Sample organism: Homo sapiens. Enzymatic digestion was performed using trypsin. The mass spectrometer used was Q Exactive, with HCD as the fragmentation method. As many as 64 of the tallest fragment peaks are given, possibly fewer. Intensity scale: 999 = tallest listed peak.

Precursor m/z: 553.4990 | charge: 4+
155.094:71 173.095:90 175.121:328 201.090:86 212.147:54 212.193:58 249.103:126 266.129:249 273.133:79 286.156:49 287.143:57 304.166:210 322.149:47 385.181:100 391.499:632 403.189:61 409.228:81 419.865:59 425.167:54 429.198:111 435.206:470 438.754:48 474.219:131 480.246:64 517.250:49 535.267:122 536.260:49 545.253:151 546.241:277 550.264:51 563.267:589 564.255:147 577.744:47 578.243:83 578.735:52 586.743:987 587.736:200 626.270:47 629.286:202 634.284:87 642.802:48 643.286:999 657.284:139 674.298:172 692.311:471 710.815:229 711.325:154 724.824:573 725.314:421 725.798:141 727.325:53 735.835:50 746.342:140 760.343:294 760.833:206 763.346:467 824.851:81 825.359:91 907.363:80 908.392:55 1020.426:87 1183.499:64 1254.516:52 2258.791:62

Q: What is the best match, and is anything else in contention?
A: HQHMHDRDDLYAEQMER
Confidence: 0.99
Other possibilities: none

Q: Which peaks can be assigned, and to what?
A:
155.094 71 ?
173.095 90 int(AE-CO)
175.121 328 y1
201.090 86 int(AE)
212.147 54 ?
212.193 58 ?
249.103 126 b2-NH3
266.129 249 b2
273.133 79 y4-H2O++
286.156 49 y2-H2O
287.143 57 y2-NH3
304.166 210 y2
322.149 47 ?
385.181 100 b3-H2O
391.499 632 b9+++
403.189 61 b3
409.228 81 ?
419.865 59 ?
425.167 54 ?
429.198 111 b10+++
435.206 470 y3
438.754 48 ?
474.219 131 ?
480.246 64 ?
517.250 49 ?
535.267 122 ?
536.260 49 ?
545.253 151 y4-H2O
546.241 277 y4-NH3
550.264 51 ?
563.267 589 y4
564.255 147 ?
577.744 47 b9-H2O++
578.243 83 ?
578.735 52 ?
586.743 987 b9++
587.736 200 ?
626.270 47 y10-H2O++
629.286 202 ?
634.284 87 b10-H2O++
642.802 48 ?
643.286 999 b10++
657.284 139 ?
674.298 172 y5-H2O
692.311 471 y5
710.815 229 ?
711.325 154 ?
724.824 573 b11++
725.314 421 ?
725.798 141 ?
727.325 53 ?
735.835 50 ?
746.342 140 ?
760.343 294 b12++
760.833 206 ?
763.346 467 y6
824.851 81 b13++
825.359 91 b13++ iso1
907.363 80 ?
908.392 55 y7-H2O
1020.426 87 ?
1183.499 64 ?
1254.516 52 ?
2258.791 62 ?

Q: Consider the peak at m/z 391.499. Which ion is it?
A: The peak at m/z 391.499 belongs to b9+++, i.e. the first 9 residues (HQHMHDRDD), charge 3+.

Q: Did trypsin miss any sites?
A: 1 skipped, after R7.